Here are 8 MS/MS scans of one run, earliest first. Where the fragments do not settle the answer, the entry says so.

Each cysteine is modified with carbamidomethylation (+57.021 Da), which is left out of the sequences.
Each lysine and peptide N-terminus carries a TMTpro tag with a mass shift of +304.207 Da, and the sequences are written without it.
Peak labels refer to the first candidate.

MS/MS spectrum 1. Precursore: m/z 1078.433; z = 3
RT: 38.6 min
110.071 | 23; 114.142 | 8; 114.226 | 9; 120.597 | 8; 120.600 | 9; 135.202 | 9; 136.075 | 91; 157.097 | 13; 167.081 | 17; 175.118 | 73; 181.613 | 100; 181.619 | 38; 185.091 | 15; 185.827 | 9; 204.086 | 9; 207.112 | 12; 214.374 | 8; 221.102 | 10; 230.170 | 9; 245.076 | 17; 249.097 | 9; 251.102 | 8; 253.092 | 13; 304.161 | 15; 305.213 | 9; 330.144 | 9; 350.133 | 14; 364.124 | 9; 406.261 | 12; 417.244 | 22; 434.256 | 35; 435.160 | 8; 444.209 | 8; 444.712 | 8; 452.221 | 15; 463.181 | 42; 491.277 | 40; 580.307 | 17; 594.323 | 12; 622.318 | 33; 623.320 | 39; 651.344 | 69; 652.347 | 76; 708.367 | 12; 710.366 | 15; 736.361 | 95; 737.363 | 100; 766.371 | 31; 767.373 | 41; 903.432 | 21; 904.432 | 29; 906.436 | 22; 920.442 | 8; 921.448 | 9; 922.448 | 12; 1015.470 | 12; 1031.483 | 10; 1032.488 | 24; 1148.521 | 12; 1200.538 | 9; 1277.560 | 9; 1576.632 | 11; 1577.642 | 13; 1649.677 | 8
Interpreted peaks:
736.361 → b4
136.075 → Y immonium
175.118 → y1
651.344 → y5
491.277 → b2
434.256 → b1
622.318 → b3
766.371 → y6
110.071 → H immonium
417.244 → y3
903.432 → y7
167.081 → int(PS-H2O)
580.307 → y4
245.076 → int(DE)
185.091 → int(PS)
304.161 → y2
452.221 → y7^2
350.133 → int(YAD)
157.097 → int(PS-CO)
253.092 → int(HD)
708.367 → a4
594.323 → a3
406.261 → a1
1031.483 → y8
305.213 → whole tag
921.448 → b6+i
920.442 → b6
Sequences that fit: {"EGMNPSY[Phospho]DEYADSDEDQHDAYLER": "low", "EGMNPSYDEYADS[Phospho]DEDQHDAYLER": "very low", "EGMNPSYDEY[Phospho]ADSDEDQHDAYLER": "very low", "EGMNPS[Phospho]YDEYADSDEDQHDAYLER": "very low"}
These differ only in where the modification sits.

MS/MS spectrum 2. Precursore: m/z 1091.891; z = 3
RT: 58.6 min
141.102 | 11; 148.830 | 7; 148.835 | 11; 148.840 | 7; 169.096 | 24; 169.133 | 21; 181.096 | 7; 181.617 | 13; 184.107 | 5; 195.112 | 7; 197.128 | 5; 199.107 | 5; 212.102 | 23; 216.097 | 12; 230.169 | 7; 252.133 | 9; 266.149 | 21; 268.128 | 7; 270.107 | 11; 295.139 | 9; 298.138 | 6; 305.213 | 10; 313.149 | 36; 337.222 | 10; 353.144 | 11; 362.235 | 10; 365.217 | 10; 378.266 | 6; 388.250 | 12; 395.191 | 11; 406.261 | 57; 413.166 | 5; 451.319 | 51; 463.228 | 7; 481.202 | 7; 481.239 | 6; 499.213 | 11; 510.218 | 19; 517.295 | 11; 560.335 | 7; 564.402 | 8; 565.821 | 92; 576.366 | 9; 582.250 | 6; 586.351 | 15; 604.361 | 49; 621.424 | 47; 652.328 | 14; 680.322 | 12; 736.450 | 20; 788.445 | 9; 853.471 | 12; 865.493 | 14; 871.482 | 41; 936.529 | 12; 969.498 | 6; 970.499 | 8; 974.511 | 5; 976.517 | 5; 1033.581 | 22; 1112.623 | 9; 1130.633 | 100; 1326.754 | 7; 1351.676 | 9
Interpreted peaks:
1130.633 → y8
565.821 → y8^2
406.261 → b1
451.319 → y1
604.361 → b3
621.424 → y3
871.482 → b6-H3PO4
313.149 → int(PNT)
169.096 → int(PA)
212.102 → int(PN)
1033.581 → y7
169.133 → int(PV-CO)
266.149 → int(PAP)
736.450 → y4
510.218 → int(PPAED)
586.351 → b3-H2O
865.493 → y5
216.097 → int(NT)
936.529 → y6
141.102 → int(PA-CO)
517.295 → y7^2
395.191 → int(PPAE)
499.213 → int(PGDTQ)
270.107 → int(PGD)
305.213 → whole tag
365.217 → int(PAPV)
1112.623 → y8-H2O
788.445 → b5
576.366 → a3
295.139 → int(PNT-H2O)
564.402 → y2
1326.754 → y10
181.096 → int(PT-H2O)
195.112 → int(PP)
378.266 → a1
298.138 → int(PAE)
481.239 → int(PNTPA)
413.166 → int(PAED)
184.107 → int(PN-CO)
197.128 → int(PV)
199.107 → int(PT)
Sequences that fit: {"TPTPST[Phospho]PGDTQPNTPAPVPPAEDGIK": "fairly high"}
Elemental formula: C128[13C]14H228N31[15N]4O50P | Monoisotopic mass: 3272.6463 Da | Order not shown by the fragments: P2-T3, P4-S5, T6-A16, P17-V18

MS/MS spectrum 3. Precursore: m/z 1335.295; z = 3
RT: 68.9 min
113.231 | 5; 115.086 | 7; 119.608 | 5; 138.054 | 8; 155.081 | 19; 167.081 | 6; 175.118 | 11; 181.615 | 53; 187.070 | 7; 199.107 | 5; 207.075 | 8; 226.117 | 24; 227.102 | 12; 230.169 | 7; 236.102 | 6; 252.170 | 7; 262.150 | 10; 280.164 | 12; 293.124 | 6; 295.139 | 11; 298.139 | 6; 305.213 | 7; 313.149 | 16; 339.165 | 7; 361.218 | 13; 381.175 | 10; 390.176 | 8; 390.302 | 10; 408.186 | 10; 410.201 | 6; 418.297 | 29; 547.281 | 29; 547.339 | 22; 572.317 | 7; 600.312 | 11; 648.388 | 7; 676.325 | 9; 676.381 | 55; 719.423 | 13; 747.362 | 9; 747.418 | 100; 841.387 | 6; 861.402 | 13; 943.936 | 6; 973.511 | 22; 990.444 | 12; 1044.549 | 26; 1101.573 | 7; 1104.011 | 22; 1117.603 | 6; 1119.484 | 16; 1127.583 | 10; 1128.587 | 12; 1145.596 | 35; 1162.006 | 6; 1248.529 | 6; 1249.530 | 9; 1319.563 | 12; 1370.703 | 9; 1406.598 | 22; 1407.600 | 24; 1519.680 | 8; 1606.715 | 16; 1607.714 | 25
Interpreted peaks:
747.418 → b4
676.381 → b3
1145.596 → b8
418.297 → b1
547.281 → y5
1044.549 → b7
1607.714 → y15+i
226.117 → int(PQ)
1407.600 → y13+i
973.511 → b6
1406.598 → y13
547.339 → b2
155.081 → int(PG)
1119.484 → y10
313.149 → int(QPS)
1606.715 → y15
861.402 → y8
719.423 → a4
361.218 → y3
1319.563 → y12
1128.587 → b8-H2O+i
990.444 → y9
227.102 → int(PE)
295.139 → int(QPS-H2O)
175.118 → y1
390.302 → a1
262.150 → y2
1127.583 → b8-H2O
747.362 → y7
676.325 → y6
1249.530 → y11+i
1370.703 → b10
1519.680 → y14
305.213 → whole tag
339.165 → int(PGPS)
187.070 → int(EG)
648.388 → a3
410.201 → int(PQPS)
1248.529 → y11
1117.603 → a8
298.139 → int(EAP)
199.107 → int(TP)
Sequences that fit: {"IEEAPEATPQPSQPGPSS[Phospho]PISLSAEEENAEGEVSR": "low", "IEEAPEATPQPS[Phospho]QPGPSSPISLSAEEENAEGEVSR": "very low", "IEEAPEATPQPSQPGPS[Phospho]SPISLSAEEENAEGEVSR": "very low"}
These differ only in where the modification sits.

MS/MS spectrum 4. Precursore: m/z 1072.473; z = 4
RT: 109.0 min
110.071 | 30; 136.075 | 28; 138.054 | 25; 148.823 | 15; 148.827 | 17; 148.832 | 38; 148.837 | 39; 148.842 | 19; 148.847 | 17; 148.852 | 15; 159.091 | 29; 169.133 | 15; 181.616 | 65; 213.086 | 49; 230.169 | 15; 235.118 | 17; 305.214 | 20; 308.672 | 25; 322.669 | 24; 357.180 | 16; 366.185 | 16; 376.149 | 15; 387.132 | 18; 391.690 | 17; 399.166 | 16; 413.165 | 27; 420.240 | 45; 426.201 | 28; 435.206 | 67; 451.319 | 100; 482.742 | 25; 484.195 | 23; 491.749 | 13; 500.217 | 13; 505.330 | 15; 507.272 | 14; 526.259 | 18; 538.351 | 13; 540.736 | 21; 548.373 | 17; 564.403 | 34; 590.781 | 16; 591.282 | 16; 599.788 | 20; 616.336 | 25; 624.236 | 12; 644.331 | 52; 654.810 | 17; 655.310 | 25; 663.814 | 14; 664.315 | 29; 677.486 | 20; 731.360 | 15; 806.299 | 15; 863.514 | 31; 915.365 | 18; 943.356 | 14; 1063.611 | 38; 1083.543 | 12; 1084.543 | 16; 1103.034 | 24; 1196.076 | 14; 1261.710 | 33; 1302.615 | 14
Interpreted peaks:
451.319 → y1
644.331 → b3
420.240 → b1
1063.611 → y6
564.403 → y2
1261.710 → y8
110.071 → H immonium
159.091 → W immonium
136.075 → Y immonium
413.165 → int(PAED)
616.336 → a3
322.669 → b3^2
484.195 → b6-H3PO4^2
540.736 → b7-H3PO4^2
677.486 → y3
305.214 → whole tag
387.132 → int(PCE)
399.166 → int(PDW)
357.180 → b4-H2O^2
366.185 → b4^2
731.360 → b4
376.149 → int(YPD)
507.272 → b2
500.217 → int(PCEL)
624.236 → b8-H2O^2
Sequences that fit: {"DSHSS[Phospho]S[Phospho]LSEQYPDWPAEDMFDHPTPCELIK": "medium"}

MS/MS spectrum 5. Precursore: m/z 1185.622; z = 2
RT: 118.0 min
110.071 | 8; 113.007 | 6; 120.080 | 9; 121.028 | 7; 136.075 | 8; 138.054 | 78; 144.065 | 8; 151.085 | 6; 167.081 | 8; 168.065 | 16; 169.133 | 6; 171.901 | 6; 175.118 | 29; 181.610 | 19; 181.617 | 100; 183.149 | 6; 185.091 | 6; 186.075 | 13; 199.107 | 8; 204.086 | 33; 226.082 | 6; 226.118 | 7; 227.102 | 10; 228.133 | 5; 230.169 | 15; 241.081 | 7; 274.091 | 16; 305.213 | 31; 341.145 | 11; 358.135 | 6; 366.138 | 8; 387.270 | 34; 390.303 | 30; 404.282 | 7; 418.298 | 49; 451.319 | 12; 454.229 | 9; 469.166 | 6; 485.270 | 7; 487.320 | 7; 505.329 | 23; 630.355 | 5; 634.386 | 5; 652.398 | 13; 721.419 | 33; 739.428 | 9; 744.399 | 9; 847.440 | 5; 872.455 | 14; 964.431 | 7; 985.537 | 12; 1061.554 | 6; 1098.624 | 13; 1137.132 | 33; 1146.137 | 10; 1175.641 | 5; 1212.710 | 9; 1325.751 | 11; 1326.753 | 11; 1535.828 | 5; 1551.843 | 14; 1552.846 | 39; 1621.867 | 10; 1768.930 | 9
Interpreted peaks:
418.298 → b1
387.270 → y3
721.419 → b4-H3PO4
305.213 → whole tag
390.303 → a1
175.118 → y1
505.329 → b2
872.455 → y7
1551.843 → y13
1098.624 → y9
652.398 → b3
985.537 → y8
1326.753 → y11+i
341.145 → int(PEN)
1325.751 → y11
120.080 → F immonium
744.399 → y6
454.229 → int(PENI)
487.320 → b2-H2O
485.270 → y4-NH3
1061.554 → b7-H3PO4
358.135 → int(NQD)
634.386 → b3-H2O
630.355 → y5
Sequences that fit: {"LSFS[Phospho]PENILIQNQDIVR": "high"}
Elemental formula: C96[13C]7H170N25[15N]2O34P | Monoisotopic mass: 2369.2317 Da | Order not shown by the fragments: P5-E6, N7-I8, Q13-D14, I15-V16

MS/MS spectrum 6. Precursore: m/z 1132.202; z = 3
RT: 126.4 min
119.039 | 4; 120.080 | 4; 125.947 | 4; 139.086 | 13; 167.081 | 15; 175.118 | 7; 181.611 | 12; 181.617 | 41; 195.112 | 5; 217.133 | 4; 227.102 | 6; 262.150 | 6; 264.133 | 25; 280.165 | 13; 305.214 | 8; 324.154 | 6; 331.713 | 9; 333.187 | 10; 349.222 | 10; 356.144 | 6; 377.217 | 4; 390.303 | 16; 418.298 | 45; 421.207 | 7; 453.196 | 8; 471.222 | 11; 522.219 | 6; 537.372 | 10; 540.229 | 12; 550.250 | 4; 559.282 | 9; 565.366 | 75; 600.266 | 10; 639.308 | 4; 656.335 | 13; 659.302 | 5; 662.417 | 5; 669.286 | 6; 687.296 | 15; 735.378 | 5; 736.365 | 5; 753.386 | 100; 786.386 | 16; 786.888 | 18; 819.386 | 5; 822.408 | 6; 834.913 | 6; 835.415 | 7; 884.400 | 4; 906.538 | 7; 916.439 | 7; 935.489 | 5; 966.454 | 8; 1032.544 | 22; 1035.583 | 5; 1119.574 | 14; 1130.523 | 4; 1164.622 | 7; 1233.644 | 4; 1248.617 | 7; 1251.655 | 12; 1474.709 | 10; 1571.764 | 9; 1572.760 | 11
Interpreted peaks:
753.386 → y7
565.366 → b2
418.298 → b1
1032.544 → y10-H3PO4
786.888 → y15-H3PO4^2+i
786.386 → y15-H3PO4^2
390.303 → a1
687.296 → int(PPFEES)
1119.574 → y11-H3PO4
656.335 → y6
540.229 → int(PPEES)
1251.655 → b8
471.222 → int(PPFE)
1572.760 → y15-H3PO4+i
333.187 → y3
600.266 → int(PPFEE)
1474.709 → y14-H3PO4
537.372 → a2
559.282 → y5
1571.764 → y15-H3PO4
305.214 → whole tag
453.196 → int(PPEE)
1248.617 → y12-H3PO4
421.207 → int(PPPE)
835.415 → y16-H3PO4^2+i
175.118 → y1
1164.622 → b7
906.538 → b5
834.913 → y16-H3PO4^2
262.150 → y2
356.144 → int(PEE)
822.408 → y8-H3PO4
324.154 → int(PPE)
227.102 → int(PE)
662.417 → b3
195.112 → int(PP)
736.365 → y7-NH3
935.489 → y9-H3PO4
735.378 → y7-H2O
1035.583 → b6
639.308 → y6-NH3
120.080 → F immonium
1130.523 → y10
1233.644 → b8-H2O
550.250 → int(PPPEE)
Sequences that fit: {"LFPPFEESPLS[Phospho]PPPEESPLS[Phospho]PPPEASR": "fairly high", "LFPPFEES[Phospho]PLSPPPEESPLS[Phospho]PPPEASR": "very low"}
These differ only in where the modification sits.
Elemental formula: C143[13C]7H227N31[15N]2O52P2 | Monoisotopic mass: 3393.5784 Da | Order not shown by the fragments: P4-F5, P9-S17, P18-S20, P23-E24

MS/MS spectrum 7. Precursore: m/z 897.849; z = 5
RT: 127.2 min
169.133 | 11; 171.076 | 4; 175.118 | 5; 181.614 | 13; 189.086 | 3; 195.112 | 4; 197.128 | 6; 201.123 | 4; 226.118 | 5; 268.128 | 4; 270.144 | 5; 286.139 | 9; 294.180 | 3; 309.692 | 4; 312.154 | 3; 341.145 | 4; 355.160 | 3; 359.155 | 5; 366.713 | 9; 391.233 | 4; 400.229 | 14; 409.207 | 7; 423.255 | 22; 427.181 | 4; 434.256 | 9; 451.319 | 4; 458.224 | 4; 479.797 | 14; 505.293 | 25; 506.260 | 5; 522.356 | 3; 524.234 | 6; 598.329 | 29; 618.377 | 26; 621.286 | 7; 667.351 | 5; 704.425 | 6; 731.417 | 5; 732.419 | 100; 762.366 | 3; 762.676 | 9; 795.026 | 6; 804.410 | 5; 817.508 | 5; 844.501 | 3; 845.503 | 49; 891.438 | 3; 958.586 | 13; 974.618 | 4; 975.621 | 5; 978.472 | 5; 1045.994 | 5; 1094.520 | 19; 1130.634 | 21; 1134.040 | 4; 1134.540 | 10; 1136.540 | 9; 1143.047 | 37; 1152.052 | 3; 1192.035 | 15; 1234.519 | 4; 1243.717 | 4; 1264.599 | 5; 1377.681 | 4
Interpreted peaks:
732.419 → b4
845.503 → b5
1143.047 → y21-H3PO4^2
598.329 → y5
618.377 → b3
505.293 → b2
1130.634 → b8
1094.520 → y20-H3PO4^2
1192.035 → y21^2
400.229 → y3
958.586 → b6
169.133 → int(PV-CO)
434.256 → b1
286.139 → int(IGD)
762.676 → y20^3
1136.540 → y11-H3PO4
621.286 → int(PPPVDD)
409.207 → int(PPVD)
197.128 → int(PV)
524.234 → int(PPVDD)
704.425 → a4
795.026 → y21^3
1045.994 → y19-H3PO4^2
226.118 → int(PQ)
1264.599 → y12-H3PO4
804.410 → y7-H3PO4
175.118 → y1
506.260 → int(PPPVD)
667.351 → y6-H3PO4
978.472 → y9-H3PO4
817.508 → a5
1243.717 → b9
201.123 → int(IS)
427.181 → int(PVDD)
171.076 → int(ST-H2O)
1234.519 → y11
1377.681 → y13-H3PO4
195.112 → int(PP)
391.233 → int(PVPP)
294.180 → int(PVP)
891.438 → y8-H3PO4
189.086 → int(ST)
312.154 → int(PVD)
Sequences that fit: {"EALNIIGDISTSTVSTPVPPPVDDTWLQSASSHS[Phospho]PTPQR": "high"}
Elemental formula: C186[13C]7H308N49[15N]2O69P | Monoisotopic mass: 4484.2073 Da | Order not shown by the fragments: G7-D8, S10-V18, P20-Q28, S29-S34, P35-T36, P37-Q38

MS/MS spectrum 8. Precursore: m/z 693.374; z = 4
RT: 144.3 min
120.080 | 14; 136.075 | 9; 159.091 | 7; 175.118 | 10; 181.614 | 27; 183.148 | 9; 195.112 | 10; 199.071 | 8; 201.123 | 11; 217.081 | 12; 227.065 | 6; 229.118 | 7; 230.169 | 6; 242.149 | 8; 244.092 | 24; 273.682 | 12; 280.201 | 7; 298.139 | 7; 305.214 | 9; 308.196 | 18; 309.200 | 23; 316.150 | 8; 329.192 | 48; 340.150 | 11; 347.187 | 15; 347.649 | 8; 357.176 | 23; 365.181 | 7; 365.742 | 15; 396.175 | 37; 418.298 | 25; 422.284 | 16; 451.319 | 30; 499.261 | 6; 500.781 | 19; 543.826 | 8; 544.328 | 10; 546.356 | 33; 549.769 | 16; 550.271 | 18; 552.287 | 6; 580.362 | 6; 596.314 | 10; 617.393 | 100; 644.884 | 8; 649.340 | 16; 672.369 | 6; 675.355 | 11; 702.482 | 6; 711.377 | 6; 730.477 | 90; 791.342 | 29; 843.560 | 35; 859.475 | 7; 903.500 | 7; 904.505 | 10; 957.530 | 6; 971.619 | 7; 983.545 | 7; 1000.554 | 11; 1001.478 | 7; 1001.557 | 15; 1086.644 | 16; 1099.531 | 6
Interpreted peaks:
617.393 → b3
730.477 → b4
329.192 → y3
396.175 → y7^2
843.560 → b5
546.356 → b2
791.342 → y7
418.298 → b1
244.092 → int(QD)
357.176 → int(LQD)
500.781 → y10-H3PO4^2
550.271 → y10^2+i
308.196 → int(PPL)
1086.644 → b7
549.769 → y10^2
347.187 → y7-H3PO4^2
217.081 → int(SE)
1000.554 → y10-H3PO4
201.123 → int(LS)
195.112 → int(PP)
175.118 → y1
596.314 → y6-H3PO4
305.214 → whole tag
242.149 → int(LQ)
316.150 → int(DLS)
199.071 → int(SE-H2O)
347.649 → y6^2
903.500 → y9-H3PO4
1001.478 → y9
298.139 → int(DLS-H2O)
971.619 → b6
229.118 → int(DL)
499.261 → y5-H3PO4
702.482 → a4
Sequences that fit: {"LQALLQDLSEVSAPPLPPTS[Phospho]PGR": "fairly high", "LQALLQDLSEVSAPPLPPT[Phospho]SPGR": "very low"}
These differ only in where the modification sits.
Elemental formula: C114[13C]7H202N29[15N]2O40P | Monoisotopic mass: 2769.4639 Da | Order not shown by the fragments: L8-A13, P15-L16, P18-S20, P21-G22

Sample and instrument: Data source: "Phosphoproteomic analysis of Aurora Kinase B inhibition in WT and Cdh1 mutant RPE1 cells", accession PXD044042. The material is from Homo sapiens. The sample: strain: RPE1; material: cells; tmt mix: wild type and Cdh1 mutant, barasertib and untreated. Peptides were generated by digestion with trypsin. Spectra were recorded on Orbitrap Eclipse using HCD fragmentation.